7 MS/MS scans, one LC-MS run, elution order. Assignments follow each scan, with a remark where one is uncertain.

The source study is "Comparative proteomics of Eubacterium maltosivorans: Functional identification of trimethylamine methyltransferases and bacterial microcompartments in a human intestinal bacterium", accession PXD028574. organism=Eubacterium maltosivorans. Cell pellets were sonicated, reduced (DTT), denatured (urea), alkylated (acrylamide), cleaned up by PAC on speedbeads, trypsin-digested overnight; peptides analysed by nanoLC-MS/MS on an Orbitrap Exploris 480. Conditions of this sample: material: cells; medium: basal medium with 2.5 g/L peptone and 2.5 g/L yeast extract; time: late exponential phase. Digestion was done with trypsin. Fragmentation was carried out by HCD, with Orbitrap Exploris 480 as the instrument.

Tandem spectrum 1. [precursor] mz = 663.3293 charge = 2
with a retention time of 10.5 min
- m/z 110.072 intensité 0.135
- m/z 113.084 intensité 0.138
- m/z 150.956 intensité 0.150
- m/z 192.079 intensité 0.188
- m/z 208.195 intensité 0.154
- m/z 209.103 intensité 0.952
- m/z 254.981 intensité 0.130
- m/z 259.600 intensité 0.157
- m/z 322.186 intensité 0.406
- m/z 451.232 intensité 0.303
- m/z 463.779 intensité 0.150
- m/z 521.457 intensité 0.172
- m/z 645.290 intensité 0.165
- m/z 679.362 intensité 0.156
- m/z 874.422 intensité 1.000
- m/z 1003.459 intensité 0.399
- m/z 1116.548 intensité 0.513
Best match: AHLEPEIDSASR as its M+1 isotope (strong, 85%)
Mods: none
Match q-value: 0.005
Precursor neutral mass: 1324.644 Da (M+1 peak)
Stretches of unproven order: A1-H2, P5-R12
Identified fragments:
m/z 874.422: y8
m/z 209.103: b2
m/z 1116.548: y10
m/z 322.186: b3
m/z 1003.459: y9
m/z 451.232: b4
m/z 110.072: Imm-H

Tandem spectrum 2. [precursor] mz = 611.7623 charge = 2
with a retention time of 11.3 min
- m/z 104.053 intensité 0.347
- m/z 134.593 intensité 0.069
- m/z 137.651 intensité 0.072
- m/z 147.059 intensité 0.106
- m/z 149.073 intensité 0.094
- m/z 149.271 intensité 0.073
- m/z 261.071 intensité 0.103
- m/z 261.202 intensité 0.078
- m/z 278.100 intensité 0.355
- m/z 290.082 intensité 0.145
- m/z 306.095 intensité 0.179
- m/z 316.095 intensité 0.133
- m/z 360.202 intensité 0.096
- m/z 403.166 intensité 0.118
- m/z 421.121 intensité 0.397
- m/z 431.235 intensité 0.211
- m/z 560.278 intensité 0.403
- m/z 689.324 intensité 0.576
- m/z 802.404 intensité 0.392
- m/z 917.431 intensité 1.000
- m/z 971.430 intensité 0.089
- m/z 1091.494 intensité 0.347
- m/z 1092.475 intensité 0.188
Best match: MC(pam)DLEEAQGR (strong, 90%)
Mods: propionamide on C2
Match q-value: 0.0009
Precursor neutral mass: 1221.510 Da
Stretches of unproven order: Q8-R10
Identified fragments:
m/z 917.431: y8
m/z 689.324: y6
m/z 560.278: y5
m/z 421.121: b3
m/z 802.404: y7
m/z 278.100: a2
m/z 104.053: Imm-M
m/z 1091.494: y9
m/z 431.235: y4
m/z 306.095: b2
m/z 290.082: int(C(pam)D)
m/z 403.166: int(C(pam)DL)
m/z 360.202: y3

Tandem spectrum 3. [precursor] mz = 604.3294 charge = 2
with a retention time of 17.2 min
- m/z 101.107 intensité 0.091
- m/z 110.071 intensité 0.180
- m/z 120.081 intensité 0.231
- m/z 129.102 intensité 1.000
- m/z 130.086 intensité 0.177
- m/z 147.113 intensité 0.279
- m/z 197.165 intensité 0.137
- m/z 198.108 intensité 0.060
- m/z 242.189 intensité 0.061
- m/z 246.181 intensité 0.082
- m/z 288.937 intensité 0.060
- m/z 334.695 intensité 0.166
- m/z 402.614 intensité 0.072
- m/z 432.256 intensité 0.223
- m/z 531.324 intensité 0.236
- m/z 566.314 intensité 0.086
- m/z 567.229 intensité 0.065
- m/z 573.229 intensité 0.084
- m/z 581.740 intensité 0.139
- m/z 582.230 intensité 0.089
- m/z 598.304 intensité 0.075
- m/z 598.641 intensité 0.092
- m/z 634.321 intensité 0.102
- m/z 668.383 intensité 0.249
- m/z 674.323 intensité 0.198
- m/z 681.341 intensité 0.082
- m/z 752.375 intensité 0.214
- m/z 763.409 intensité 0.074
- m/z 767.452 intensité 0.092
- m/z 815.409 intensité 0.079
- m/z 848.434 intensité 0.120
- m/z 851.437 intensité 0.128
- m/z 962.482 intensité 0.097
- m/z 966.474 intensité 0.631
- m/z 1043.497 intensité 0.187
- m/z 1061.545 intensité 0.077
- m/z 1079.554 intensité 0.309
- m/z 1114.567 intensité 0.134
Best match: KIDVAC(pam)NFVK (moderate, 75%)
Precursor neutral mass: 1206.644 Da
Identified fragments:
m/z 129.102: y1-H2O
m/z 966.474: y8
m/z 1079.554: y9
m/z 147.113: y1
m/z 120.081: Imm-F
m/z 752.375: y6
m/z 130.086: y1-NH3
m/z 851.437: y7
m/z 962.482: b8
m/z 101.107: a1
m/z 681.341: y5
m/z 246.181: y2
m/z 815.409: b7
m/z 1061.545: b9
m/z 242.189: b2

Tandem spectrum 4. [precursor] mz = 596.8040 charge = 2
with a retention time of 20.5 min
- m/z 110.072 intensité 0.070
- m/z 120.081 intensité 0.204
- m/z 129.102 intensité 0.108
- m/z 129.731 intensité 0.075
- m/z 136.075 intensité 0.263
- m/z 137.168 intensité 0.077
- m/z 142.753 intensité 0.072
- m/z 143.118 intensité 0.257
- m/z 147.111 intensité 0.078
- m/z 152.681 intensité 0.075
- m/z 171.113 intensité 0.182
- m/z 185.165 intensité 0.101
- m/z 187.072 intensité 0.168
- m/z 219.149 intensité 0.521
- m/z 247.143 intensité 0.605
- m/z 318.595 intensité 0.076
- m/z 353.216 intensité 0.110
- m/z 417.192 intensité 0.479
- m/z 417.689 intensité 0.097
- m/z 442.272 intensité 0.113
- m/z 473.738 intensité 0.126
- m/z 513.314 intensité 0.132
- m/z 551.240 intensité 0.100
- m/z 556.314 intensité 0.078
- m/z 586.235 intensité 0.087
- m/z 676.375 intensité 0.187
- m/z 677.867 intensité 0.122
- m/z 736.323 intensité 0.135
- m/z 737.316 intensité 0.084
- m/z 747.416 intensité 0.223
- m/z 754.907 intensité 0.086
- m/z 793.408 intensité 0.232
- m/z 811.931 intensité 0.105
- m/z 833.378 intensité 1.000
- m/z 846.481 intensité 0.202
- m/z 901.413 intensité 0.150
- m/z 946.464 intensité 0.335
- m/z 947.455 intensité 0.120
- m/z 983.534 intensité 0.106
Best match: FVLPNAC(pam)ETK (moderate, 70%)
Precursor neutral mass: 1191.593 Da
Identified fragments:
m/z 833.378: y7
m/z 247.143: b2
m/z 219.149: a2
m/z 417.192: y7^2
m/z 946.464: y8
m/z 120.081: Imm-F
m/z 736.323: y6
m/z 473.738: y8^2
m/z 129.102: y1-H2O
m/z 551.240: y4
m/z 147.111: y1

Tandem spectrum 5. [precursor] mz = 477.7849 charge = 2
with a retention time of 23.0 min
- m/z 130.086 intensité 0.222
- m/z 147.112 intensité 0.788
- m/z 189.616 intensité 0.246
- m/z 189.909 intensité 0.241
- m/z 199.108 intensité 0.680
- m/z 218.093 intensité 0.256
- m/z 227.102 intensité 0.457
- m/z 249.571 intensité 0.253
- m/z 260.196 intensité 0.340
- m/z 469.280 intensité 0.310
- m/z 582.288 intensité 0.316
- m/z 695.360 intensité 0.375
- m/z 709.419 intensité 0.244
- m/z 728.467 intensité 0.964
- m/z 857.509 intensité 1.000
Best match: PENQLLIK (very strong, 99%)
Mods: none
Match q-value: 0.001
Precursor neutral mass: 953.555 Da
Stretches of unproven order: N3-L5
Identified fragments:
m/z 857.509: y7
m/z 728.467: y6
m/z 147.112: y1
m/z 199.108: a2
m/z 227.102: b2
m/z 695.360: b6
m/z 260.196: y2
m/z 582.288: b5
m/z 130.086: y1-NH3

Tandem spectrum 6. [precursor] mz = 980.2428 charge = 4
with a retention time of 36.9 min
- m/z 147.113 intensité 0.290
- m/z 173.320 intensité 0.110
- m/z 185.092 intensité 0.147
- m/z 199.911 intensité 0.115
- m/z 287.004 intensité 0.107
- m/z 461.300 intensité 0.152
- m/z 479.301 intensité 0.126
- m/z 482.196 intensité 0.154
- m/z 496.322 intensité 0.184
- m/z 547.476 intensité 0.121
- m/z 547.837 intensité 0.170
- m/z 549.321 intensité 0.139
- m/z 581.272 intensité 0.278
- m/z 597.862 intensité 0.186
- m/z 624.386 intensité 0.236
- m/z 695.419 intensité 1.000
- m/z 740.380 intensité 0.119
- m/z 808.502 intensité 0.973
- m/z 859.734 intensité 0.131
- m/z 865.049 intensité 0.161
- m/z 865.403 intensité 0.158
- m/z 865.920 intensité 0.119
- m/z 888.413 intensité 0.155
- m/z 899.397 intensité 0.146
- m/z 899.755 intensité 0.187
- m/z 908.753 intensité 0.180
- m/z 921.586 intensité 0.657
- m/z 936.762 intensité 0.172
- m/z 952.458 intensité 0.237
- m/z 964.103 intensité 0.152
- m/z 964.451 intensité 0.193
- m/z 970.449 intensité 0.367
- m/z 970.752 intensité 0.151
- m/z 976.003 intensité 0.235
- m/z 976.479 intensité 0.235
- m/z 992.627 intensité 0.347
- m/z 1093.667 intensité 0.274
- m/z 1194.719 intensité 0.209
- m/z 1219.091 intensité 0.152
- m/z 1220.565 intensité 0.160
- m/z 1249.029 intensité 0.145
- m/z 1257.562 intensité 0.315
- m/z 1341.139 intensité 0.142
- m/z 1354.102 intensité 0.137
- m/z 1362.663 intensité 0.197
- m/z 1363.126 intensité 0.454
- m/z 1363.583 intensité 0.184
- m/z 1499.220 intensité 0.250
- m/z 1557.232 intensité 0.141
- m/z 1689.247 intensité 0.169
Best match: TGDAHVDCLDKVAM(ox)IT(-h2o)SATPGCGGGTGPITTALLAQHVIK (very weak, 10%); alternatively TGDAHVDCLDKVAM(ox)ITSAT(-h2o)PGCGGGTGPITTALLAQHVIK (very weak, 10%); alternatively TGDAHVDCLDKVAM(ox)ITS(-h2o)ATPGCGGGTGPITTALLAQHVIK (very weak, 5%)
Localization is not certain.
Precursor neutral mass: 3916.942 Da
Identified fragments (best match):
m/z 695.419: y6
m/z 808.502: y7
m/z 921.586: y8
m/z 992.627: y9
m/z 1257.562: b27^2
m/z 147.113: y1
m/z 581.272: b6
m/z 1093.667: y10
m/z 1499.220: b32^2
m/z 624.386: y5
m/z 976.003: parent-NH3^4
m/z 1194.719: y11
m/z 964.451: b19^2
m/z 597.862: y11^2
m/z 496.322: y4
m/z 908.753: b29^3
m/z 482.196: b5
m/z 461.300: y8^2
m/z 1249.029: b27-NH3^2
m/z 1354.102: b29-NH3^2
m/z 479.301: y4-NH3

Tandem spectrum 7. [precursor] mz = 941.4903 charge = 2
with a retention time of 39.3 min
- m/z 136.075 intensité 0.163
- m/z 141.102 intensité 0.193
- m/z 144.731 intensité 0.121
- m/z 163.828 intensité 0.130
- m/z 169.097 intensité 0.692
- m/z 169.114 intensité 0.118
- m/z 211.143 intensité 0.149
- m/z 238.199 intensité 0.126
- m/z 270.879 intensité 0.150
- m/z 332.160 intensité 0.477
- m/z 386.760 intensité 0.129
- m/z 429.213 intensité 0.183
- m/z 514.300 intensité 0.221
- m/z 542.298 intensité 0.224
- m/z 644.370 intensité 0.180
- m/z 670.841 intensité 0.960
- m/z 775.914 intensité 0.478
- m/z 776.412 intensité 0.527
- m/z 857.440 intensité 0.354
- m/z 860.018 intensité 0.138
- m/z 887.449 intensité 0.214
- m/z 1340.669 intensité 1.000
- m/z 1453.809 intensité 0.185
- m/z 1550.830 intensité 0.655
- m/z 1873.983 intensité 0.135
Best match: PAYPLPENLQDDIIQR (strong, 90%)
Mods: none
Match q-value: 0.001
Precursor neutral mass: 1880.966 Da
Stretches of unproven order: P1-A2, P6-L9, Q10-D11, D12-R16
Identified fragments:
m/z 1340.669: y11
m/z 670.841: y11^2
m/z 169.097: b2
m/z 1550.830: y13
m/z 776.412: y13^2 M+1
m/z 775.914: y13^2
m/z 332.160: b3
m/z 857.440: y14^2
m/z 542.298: b5
m/z 514.300: a5
m/z 887.449: y7
m/z 141.102: a2
m/z 429.213: b4
m/z 644.370: y5
m/z 136.075: Imm-Y
m/z 211.143: int(PL)